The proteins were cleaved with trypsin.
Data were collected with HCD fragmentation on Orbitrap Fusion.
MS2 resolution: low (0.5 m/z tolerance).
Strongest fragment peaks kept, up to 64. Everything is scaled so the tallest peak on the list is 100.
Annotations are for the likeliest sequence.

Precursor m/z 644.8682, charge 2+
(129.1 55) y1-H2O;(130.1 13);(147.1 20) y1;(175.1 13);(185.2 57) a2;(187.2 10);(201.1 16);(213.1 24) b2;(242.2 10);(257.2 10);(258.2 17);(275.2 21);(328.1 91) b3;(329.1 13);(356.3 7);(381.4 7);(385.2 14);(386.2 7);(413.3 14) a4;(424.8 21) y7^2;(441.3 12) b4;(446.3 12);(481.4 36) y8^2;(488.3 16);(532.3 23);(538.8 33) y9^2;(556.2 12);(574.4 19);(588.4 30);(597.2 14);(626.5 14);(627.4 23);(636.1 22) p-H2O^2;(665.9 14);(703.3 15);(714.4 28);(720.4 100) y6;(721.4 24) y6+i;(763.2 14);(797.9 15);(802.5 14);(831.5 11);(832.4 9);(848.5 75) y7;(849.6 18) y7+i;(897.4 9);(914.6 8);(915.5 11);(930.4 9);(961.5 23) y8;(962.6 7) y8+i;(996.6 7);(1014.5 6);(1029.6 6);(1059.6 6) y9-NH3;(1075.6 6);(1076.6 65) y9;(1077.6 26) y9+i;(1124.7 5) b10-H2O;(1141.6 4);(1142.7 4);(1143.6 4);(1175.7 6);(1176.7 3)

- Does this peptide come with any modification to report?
  Yes. Reportable: oxidation on M10.

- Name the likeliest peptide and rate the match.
  VLDLQQIKGM[Oxidation]K (prob. 98%)

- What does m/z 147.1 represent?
  m/z 147.1: y1, the last residue (K), charge 1+.